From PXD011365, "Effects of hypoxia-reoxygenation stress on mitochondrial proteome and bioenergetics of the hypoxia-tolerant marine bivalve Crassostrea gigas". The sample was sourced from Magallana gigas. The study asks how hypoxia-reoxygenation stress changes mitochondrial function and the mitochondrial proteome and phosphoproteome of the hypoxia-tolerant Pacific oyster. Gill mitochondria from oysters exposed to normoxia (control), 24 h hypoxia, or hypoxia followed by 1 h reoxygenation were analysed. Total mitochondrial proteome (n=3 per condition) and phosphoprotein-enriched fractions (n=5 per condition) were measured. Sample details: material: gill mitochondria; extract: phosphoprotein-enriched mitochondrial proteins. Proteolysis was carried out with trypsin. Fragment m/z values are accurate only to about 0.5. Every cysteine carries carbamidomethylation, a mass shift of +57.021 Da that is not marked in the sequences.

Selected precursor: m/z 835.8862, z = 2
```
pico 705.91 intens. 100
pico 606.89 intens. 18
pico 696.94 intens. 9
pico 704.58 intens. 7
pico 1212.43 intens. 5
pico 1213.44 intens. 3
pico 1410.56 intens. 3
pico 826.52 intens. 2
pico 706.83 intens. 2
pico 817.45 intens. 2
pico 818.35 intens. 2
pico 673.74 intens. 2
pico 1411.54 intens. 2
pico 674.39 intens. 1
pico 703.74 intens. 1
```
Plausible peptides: {"FIPTPCNAEM[Oxidation]VYGR": "tentative"}
Measured neutral mass: 1669.758 Da
Ion assignments:
606.89 → y10^2
696.94 → y12-H2O^2
705.91 → y12^2
1212.43 → y10
1213.44 → y10 isotope
1410.56 → y12
1411.54 → y12 isotope